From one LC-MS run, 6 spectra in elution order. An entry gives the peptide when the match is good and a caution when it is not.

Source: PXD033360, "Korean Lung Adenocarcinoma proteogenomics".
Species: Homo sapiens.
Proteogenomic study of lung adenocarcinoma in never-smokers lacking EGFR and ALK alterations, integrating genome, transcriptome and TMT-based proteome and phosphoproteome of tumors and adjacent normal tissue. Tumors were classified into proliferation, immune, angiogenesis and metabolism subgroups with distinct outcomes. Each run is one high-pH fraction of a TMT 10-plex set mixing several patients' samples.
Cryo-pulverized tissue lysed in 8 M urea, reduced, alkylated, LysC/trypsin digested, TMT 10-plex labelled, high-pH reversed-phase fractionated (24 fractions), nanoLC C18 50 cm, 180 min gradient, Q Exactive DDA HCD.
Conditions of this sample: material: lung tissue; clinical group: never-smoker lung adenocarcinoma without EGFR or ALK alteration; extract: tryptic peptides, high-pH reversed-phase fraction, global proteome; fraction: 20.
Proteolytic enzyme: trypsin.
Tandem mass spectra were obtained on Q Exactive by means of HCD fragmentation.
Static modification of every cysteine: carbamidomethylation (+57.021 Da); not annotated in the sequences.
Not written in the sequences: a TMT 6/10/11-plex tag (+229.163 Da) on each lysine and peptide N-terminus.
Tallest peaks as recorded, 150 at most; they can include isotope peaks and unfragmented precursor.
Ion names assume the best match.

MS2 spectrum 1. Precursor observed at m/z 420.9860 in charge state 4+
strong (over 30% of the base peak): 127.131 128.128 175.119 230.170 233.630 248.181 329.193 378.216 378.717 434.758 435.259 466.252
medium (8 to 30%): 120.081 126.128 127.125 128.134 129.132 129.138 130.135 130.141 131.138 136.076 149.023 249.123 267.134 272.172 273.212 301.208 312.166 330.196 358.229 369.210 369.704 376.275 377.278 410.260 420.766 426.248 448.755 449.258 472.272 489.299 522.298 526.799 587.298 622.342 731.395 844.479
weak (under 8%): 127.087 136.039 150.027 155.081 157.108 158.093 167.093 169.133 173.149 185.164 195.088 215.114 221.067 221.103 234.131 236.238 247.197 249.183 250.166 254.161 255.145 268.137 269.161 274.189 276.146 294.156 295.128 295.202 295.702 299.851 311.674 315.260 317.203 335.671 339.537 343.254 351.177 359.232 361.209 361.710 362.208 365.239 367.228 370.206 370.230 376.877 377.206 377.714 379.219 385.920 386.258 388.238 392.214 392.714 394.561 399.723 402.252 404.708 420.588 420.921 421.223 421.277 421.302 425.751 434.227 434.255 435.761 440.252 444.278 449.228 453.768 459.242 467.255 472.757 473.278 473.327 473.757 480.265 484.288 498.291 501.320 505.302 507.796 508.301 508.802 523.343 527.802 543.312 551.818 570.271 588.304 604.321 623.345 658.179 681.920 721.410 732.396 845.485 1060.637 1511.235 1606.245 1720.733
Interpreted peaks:
* 175.119 = y1 +R
* 272.172 = y2 +P
* 329.193 = y3 +G
* 466.252 = y4 +H
* 233.630 = y4++
* 622.342 = y6 +GV
* 311.674 = y6++
* 721.410 = y7 +V
* 361.209 = y7++
* 301.208 = b1 +A
* 358.229 = b2 +G
* 472.272 = b3 +N
* 587.298 = b4 +N[Deamidated]
* 157.108 = y1-H2O
* 158.093 = y1-NH3
* 254.161 = y2-H2O
* 255.145 = y2-NH3
* 312.166 = y3-NH3
* 449.228 = y4-NH3
* 570.271 = b4-NH3
* 273.212 = a1
* 444.278 = a3
* 294.156 = internal GVH
* 351.177 = internal GVHG
* 473.278 = internal M[Oxidation]LLV
* 230.170 = cleaved tag
* 126.128 = reporter
* 127.125 = reporter
* 127.131 = reporter
* 128.128 = reporter
* 128.134 = reporter
* 129.132 = reporter
* 129.138 = reporter
* 130.135 = reporter
* 130.141 = reporter
* 131.138 = reporter
* 234.131 = y4++ isotope
* 330.196 = y3 isotope
* 359.232 = b2 isotope
* 361.710 = y7++ isotope
* 467.255 = y4 isotope
* 588.304 = b4 isotope
* 623.345 = y6 isotope
Matches: {"AGNN[Deamidated]M[Oxidation]LLVGVHGPR": "toss-up", "AGNNM[Oxidation]LLVGVHGPR via the M+1 peak": "long shot"}
Species: Homo sapiens
Precursor neutral mass: 1679.915 Da

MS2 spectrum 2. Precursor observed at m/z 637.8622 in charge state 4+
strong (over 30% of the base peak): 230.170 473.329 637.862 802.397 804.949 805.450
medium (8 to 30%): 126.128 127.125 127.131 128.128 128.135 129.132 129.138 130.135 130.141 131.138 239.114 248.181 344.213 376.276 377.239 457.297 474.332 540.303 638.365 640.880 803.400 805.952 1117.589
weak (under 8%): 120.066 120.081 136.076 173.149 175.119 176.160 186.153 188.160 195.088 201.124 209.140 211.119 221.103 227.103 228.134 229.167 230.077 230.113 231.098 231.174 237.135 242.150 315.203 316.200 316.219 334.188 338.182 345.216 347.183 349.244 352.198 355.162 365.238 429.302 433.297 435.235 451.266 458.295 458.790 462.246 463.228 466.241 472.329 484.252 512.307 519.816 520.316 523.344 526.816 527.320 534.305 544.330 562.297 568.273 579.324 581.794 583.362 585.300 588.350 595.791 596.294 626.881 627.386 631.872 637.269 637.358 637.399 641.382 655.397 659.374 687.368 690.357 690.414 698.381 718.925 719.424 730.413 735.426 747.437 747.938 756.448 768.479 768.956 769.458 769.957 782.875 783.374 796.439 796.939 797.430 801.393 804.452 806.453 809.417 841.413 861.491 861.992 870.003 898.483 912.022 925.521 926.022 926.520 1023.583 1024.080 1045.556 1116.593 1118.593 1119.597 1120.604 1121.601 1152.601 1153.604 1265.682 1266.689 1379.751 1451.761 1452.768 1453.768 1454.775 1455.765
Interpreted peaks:
* 120.066 = y1 +T
* 484.252 = y4 +HVQ
* 585.300 = y5 +T
* 698.381 = y6 +L
* 344.213 = b1 +N
* 457.297 = b2 +L
* 655.397 = b4 +PT
* 768.479 = b5 +I
* 519.816 = b7++ +NR
* 640.880 = b9++ +LE
* 690.414 = b10++ +V
* 718.925 = b11++ +G
* 747.437 = b12++ +G
* 804.949 = b13++ +D
* 861.491 = b14++ +I
* 925.521 = b15++ +Q
* 230.113 = y2-H2O
* 231.098 = y2-NH3
* 466.241 = y4-H2O
* 568.273 = y5-NH3
* 809.417 = y7-NH3
* 631.872 = b9-H2O++
* 796.439 = b13-NH3++
* 1023.583 = b17-H2O++
* 1024.080 = b17-NH3++
* 316.219 = a1
* 429.302 = a2
* 230.077 = internal GGD
* 334.188 = internal LTH-H2O
* 338.182 = internal THV
* 352.198 = internal LTH
* 451.266 = internal LTHV
* 230.170 = cleaved tag
* 126.128 = reporter
* 127.125 = reporter
* 127.131 = reporter
* 128.128 = reporter
* 128.135 = reporter
* 129.132 = reporter
* 129.138 = reporter
* 130.135 = reporter
* 130.141 = reporter
* 131.138 = reporter
* 231.174 = cleaved tag isotope
* 345.216 = b1 isotope
* 520.316 = b7++ isotope
* 641.382 = b9++ isotope
* 719.424 = b11++ isotope
* 747.938 = b12++ isotope
* 796.939 = b13-NH3++ isotope
* 805.450 = b13++ isotope
* 805.952 = b13++ 2nd isotope
* 806.453 = b13++ 3rd isotope
* 861.992 = b14++ isotope
* 926.022 = b15++ isotope
* 926.520 = b15++ 2nd isotope
Matches: {"NLPTINRLEVGGDIQLTHVQT via the M+1 peak": "very likely"}
Share of listed intensity explained: 46%
Species: Homo sapiens
Precursor neutral mass: 2547.420 Da (M+1 peak)

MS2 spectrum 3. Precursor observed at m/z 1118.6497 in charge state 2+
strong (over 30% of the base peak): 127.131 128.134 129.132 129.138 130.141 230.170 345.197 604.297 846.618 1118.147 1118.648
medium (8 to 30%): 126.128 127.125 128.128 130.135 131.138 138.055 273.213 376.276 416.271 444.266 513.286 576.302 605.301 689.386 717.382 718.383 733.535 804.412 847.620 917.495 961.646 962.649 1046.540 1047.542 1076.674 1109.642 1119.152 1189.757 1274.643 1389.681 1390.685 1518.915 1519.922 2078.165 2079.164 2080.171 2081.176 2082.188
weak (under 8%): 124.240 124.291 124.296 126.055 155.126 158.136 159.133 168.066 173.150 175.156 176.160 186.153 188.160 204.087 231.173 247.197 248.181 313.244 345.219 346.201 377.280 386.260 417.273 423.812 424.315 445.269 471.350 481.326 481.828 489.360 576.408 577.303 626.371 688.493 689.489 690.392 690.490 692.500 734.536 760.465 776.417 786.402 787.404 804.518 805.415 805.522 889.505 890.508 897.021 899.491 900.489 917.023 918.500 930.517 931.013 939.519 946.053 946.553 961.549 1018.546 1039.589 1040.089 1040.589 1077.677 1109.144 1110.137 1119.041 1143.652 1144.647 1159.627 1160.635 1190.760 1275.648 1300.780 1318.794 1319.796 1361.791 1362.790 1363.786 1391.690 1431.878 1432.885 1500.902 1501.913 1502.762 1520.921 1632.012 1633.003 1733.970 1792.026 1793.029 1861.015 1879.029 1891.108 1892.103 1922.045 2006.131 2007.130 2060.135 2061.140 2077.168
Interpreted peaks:
* 376.276 = y1 +K
* 733.535 = y2 +K
* 846.618 = y3 +L
* 961.646 = y4 +D
* 1076.674 = y5 +D
* 1189.757 = y6 +I
* 1318.794 = y7 +E
* 1431.878 = y8 +L
* 1518.915 = y9 +S
* 1632.012 = y10 +I
* 1792.026 = y11 +C
* 1891.108 = y12 +V
* 946.053 = y12++
* 345.197 = b1 +D
* 444.266 = b2 +V
* 604.297 = b3 +C
* 717.382 = b4 +I
* 804.412 = b5 +S
* 917.495 = b6 +L
* 1046.540 = b7 +E
* 1159.627 = b8 +I
* 1274.643 = b9 +D
* 1389.681 = b10 +D
* 1502.762 = b11 +L
* 930.517 = b12++ +K
* 1300.780 = y7-H2O
* 1500.902 = y9-H2O
* 786.402 = b5-H2O
* 899.491 = b6-H2O
* 416.271 = a2
* 576.302 = a3
* 689.386 = a4
* 776.417 = a5
* 889.505 = a6
* 1018.546 = a7
* 1109.144 = parent-H2O++
* 1109.642 = parent-NH3++
* 1118.147 = parent++
* 471.350 = internal LK
* 230.170 = cleaved tag
* 126.128 = reporter
* 127.125 = reporter
* 127.131 = reporter
* 128.128 = reporter
* 128.134 = reporter
* 129.132 = reporter
* 129.138 = reporter
* 130.135 = reporter
* 130.141 = reporter
* 131.138 = reporter
* 231.173 = cleaved tag isotope
* 346.201 = b1 isotope
* 377.280 = y1 isotope
* 417.273 = a2 isotope
* 445.269 = b2 isotope
* 577.303 = a3 isotope
* 605.301 = b3 isotope
* 690.392 = a4 isotope
* 718.383 = b4 isotope
* 734.536 = y2 isotope
* 787.404 = b5-H2O isotope
* 805.415 = b5 isotope
* 847.620 = y3 isotope
* 890.508 = a6 isotope
* 900.489 = b6-H2O isotope
* 918.500 = b6 isotope
* 931.013 = b12++ isotope
* 946.553 = y12++ isotope
* 962.649 = y4 isotope
* 1047.542 = b7 isotope
* 1077.677 = y5 isotope
* 1110.137 = parent-NH3++ isotope
* 1118.648 = parent++ isotope
* 1119.152 = parent++ 2nd isotope
* 1160.635 = b8 isotope
* 1190.760 = y6 isotope
* 1275.648 = b9 isotope
* 1319.796 = y7 isotope
* 1390.685 = b10 isotope
* 1391.690 = b10 2nd isotope
* 1432.885 = y8 isotope
* 1501.913 = y9-H2O isotope
* 1519.922 = y9 isotope
* 1520.921 = y9 2nd isotope
* 1633.003 = y10 isotope
* 1793.029 = y11 isotope
* 1892.103 = y12 isotope
Matches: {"DVCISLEIDDLKK via the M+1 peak": "near certain"}
Share of listed intensity explained: 83%
Species: Homo sapiens
Precursor neutral mass: 2235.285 Da (M+1 peak)

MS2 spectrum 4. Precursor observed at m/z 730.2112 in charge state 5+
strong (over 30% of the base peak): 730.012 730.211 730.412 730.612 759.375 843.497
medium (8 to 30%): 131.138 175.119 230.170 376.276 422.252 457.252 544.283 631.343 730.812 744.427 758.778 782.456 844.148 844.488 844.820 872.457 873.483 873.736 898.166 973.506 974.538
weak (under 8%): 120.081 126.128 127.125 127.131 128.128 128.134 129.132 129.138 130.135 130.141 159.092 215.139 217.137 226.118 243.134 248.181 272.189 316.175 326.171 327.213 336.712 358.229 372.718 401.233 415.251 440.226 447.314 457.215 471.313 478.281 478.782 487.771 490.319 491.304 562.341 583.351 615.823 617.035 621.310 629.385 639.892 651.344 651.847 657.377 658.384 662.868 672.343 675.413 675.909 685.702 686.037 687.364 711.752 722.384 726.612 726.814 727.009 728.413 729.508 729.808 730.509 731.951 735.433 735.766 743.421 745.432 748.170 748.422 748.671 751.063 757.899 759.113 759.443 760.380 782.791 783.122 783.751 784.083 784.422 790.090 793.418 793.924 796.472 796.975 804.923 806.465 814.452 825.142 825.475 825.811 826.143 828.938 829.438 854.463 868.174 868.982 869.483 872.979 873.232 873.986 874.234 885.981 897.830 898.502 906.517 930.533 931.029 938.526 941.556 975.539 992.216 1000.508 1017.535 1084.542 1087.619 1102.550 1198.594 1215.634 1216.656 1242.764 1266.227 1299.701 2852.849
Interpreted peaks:
* 175.119 = y1 +R
* 272.189 = y4++ +LVR
* 336.712 = y5++ +E
* 401.233 = y6++ +E
* 1017.535 = y8 +SE
* 615.823 = y11++ +GGV
* 651.344 = y12++ +A
* 722.384 = y14++ +AA
* 757.899 = y15++ +A
* 793.418 = y16++ +A
* 828.938 = y17++ +A
* 685.702 = y20+++ +REL
* 790.090 = y23+++ +ALE
* 897.830 = y26+++ +PLL
* 415.251 = b2 +GQ
* 657.377 = b4 +LE
* 728.413 = b5 +A
* 478.281 = b7++ +AR
* 583.351 = b9++ +PL
* 639.892 = b10++ +L
* 675.413 = b11++ +A
* 731.951 = b12++ +L
* 796.472 = b13++ +E
* 758.778 = b20+++
* 782.456 = b21+++ +A
* 825.142 = b23+++ +AG
* 844.148 = b24+++ +G
* 992.216 = b28+++
* 1000.508 = y8-NH3
* 938.526 = b7-NH3
* 930.533 = b15-NH3++
* 629.385 = a4
* 726.612 = parent-NH3^5
* 730.012 = parent^5
* 230.170 = cleaved tag
* 126.128 = reporter
* 127.125 = reporter
* 127.131 = reporter
* 128.128 = reporter
* 128.134 = reporter
* 129.132 = reporter
* 129.138 = reporter
* 130.135 = reporter
* 130.141 = reporter
* 131.138 = reporter
* 478.782 = b7++ isotope
* 651.847 = y12++ isotope
* 658.384 = b4 isotope
* 675.909 = b11++ isotope
* 686.037 = y20+++ isotope
* 726.814 = parent-NH3^5 isotope
* 727.009 = parent-NH3^5 2nd isotope
* 730.211 = parent^5 isotope
* 730.412 = parent^5 2nd isotope
* 730.612 = parent^5 3rd isotope
* 759.113 = b20+++ isotope
* 759.443 = b20+++ 2nd isotope
* 782.791 = b21+++ isotope
* 783.122 = b21+++ 2nd isotope
* 793.924 = y16++ isotope
* 796.975 = b13++ isotope
* 825.475 = b23+++ isotope
* 825.811 = b23+++ 2nd isotope
* 826.143 = b23+++ 3rd isotope
* 829.438 = y17++ isotope
* 844.488 = b24+++ isotope
* 844.820 = b24+++ 2nd isotope
* 898.166 = y26+++ isotope
* 898.502 = y26+++ 2nd isotope
* 931.029 = b15-NH3++ isotope
Matches: {"GQLEAARPLLALERELAAAAAAGGVSEEELVRR via the M+1 peak": "near certain"}
Share of listed intensity explained: 54%
Species: Homo sapiens
Precursor neutral mass: 3646.020 Da (M+1 peak)

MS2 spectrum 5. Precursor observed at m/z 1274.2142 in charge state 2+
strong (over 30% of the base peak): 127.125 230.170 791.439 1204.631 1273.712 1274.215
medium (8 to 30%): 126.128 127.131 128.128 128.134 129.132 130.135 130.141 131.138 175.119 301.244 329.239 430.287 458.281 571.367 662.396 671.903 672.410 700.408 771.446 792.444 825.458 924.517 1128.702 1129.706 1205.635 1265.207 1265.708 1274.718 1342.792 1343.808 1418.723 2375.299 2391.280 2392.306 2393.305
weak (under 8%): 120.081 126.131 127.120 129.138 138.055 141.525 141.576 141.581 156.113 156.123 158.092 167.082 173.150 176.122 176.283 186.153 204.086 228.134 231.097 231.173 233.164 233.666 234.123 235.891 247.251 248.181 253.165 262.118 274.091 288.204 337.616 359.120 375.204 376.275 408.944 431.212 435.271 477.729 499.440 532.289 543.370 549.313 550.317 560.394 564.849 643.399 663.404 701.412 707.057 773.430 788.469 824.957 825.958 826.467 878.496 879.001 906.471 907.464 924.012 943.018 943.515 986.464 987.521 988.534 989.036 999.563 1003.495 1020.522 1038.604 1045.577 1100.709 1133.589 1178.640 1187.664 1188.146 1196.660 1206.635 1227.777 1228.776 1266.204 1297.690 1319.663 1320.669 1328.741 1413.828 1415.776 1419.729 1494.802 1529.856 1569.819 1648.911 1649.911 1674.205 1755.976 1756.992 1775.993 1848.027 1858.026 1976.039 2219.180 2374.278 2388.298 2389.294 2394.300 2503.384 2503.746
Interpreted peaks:
* 175.119 = y1 +R
* 288.204 = y2 +L
* 435.271 = y3 +F
* 549.313 = y4 +N
* 662.396 = y5 +I
* 791.439 = y6 +E
* 906.471 = y7 +D
* 1020.522 = y8 +N
* 1133.589 = y9 +L
* 1204.631 = y10 +A
* 1319.663 = y11 +D
* 1418.723 = y12 +V
* 1775.993 = y13 +K
* 924.012 = y14++ +A
* 1976.039 = y15 +E
* 988.534 = y15++
* 329.239 = b1 +V
* 458.281 = b2 +E
* 571.367 = b3 +L
* 700.408 = b4 +E
* 771.446 = b5 +A
* 1128.702 = b6 +K
* 1227.777 = b7 +V
* 1342.792 = b8 +D
* 1413.828 = b9 +A
* 1755.976 = b12 +LND
* 878.496 = b12++
* 943.018 = b13++ +E
* 999.563 = b14++ +I
* 158.092 = y1-NH3
* 532.289 = y4-NH3
* 773.430 = y6-H2O
* 1003.495 = y8-NH3
* 301.244 = a1
* 430.287 = a2
* 543.370 = a3
* 672.410 = a4
* 1100.709 = a6
* 1265.207 = parent-NH3++
* 1273.712 = parent++
* 228.134 = internal LN
* 234.123 = internal NF-CO
* 262.118 = internal NF
* 359.120 = internal NDE
* 375.204 = internal INF
* 643.399 = internal AKVD
* 120.081 = Imm-F
* 230.170 = cleaved tag
* 126.128 = reporter
* 126.131 = reporter
* 127.120 = reporter
* 127.125 = reporter
* 127.131 = reporter
* 128.128 = reporter
* 128.134 = reporter
* 129.132 = reporter
* 129.138 = reporter
* 130.135 = reporter
* 130.141 = reporter
* 131.138 = reporter
* 176.122 = y1 isotope
* 231.173 = cleaved tag isotope
* 550.317 = y4 isotope
* 663.404 = y5 isotope
* 701.412 = b4 isotope
* 792.444 = y6 isotope
* 879.001 = b12++ isotope
* 924.517 = y14++ isotope
* 943.515 = b13++ isotope
* 989.036 = y15++ isotope
* 1129.706 = b6 isotope
* 1205.635 = y10 isotope
* 1206.635 = y10 2nd isotope
* 1228.776 = b7 isotope
* 1265.708 = parent-NH3++ isotope
* 1266.204 = parent-NH3++ 2nd isotope
* 1274.215 = parent++ isotope
* 1274.718 = parent++ 2nd isotope
* 1320.669 = y11 isotope
* 1419.729 = y12 isotope
* 1756.992 = b12 isotope
Matches: {"VELEAKVDALNDEINFLR via the M+1 peak": "near certain"}
Share of listed intensity explained: 78%
Species: Homo sapiens
Precursor neutral mass: 2546.414 Da (M+1 peak)

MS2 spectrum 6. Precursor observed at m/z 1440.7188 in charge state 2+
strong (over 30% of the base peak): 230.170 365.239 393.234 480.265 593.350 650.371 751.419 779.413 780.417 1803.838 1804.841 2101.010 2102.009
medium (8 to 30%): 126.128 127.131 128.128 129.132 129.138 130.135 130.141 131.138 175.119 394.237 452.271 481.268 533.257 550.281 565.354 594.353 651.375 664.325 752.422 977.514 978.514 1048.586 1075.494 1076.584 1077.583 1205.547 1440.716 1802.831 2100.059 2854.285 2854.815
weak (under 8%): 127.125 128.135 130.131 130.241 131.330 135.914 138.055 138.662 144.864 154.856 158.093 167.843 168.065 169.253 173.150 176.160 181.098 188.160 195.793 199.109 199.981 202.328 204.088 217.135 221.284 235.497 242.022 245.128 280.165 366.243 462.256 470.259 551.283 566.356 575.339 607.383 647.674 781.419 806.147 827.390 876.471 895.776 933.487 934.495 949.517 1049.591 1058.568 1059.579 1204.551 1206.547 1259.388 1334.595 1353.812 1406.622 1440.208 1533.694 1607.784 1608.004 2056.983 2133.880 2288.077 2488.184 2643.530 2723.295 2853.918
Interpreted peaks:
* 175.119 = y1 +R
* 550.281 = y4 +PFM
* 664.325 = y5 +N
* 827.390 = y6 +Y
* 1075.494 = y8 +FT
* 1204.551 = y9 +E
* 1802.831 = y15
* 393.234 = b1 +Y
* 480.265 = b2 +S
* 593.350 = b3 +I
* 650.371 = b4 +G
* 779.413 = b5 +E
* 876.471 = b6 +P
* 977.514 = b7 +T
* 1076.584 = b8 +V
* 158.093 = y1-NH3
* 533.257 = y4-NH3
* 462.256 = b2-H2O
* 575.339 = b3-H2O
* 1058.568 = b8-H2O
* 365.239 = a1
* 452.271 = a2
* 565.354 = a3
* 751.419 = a5
* 949.517 = a7
* 1048.586 = a8
* 181.098 = internal PT-H2O
* 199.109 = internal PT
* 217.135 = internal PF-CO
* 245.128 = internal PF
* 470.259 = internal PSTLA
* 230.170 = cleaved tag
* 126.128 = reporter
* 127.125 = reporter
* 127.131 = reporter
* 128.128 = reporter
* 128.135 = reporter
* 129.132 = reporter
* 129.138 = reporter
* 130.131 = reporter
* 130.135 = reporter
* 130.141 = reporter
* 131.138 = reporter
* 366.243 = a1 isotope
* 394.237 = b1 isotope
* 481.268 = b2 isotope
* 551.283 = y4 isotope
* 566.356 = a3 isotope
* 594.353 = b3 isotope
* 651.375 = b4 isotope
* 752.422 = a5 isotope
* 780.417 = b5 isotope
* 781.419 = b5 2nd isotope
* 978.514 = b7 isotope
* 1049.591 = a8 isotope
* 1059.579 = b8-H2O isotope
* 1077.583 = b8 isotope
* 1205.547 = y9 isotope
* 1206.547 = y9 2nd isotope
* 1803.838 = y15 isotope
* 1804.841 = y15 2nd isotope
Matches: {"YSIGEPTVPSTLAEEFTYNPFMR via the M+2 peak": "near certain"}
Share of listed intensity explained: 80%
Species: Homo sapiens
Precursor neutral mass: 2879.423 Da (M+2 peak)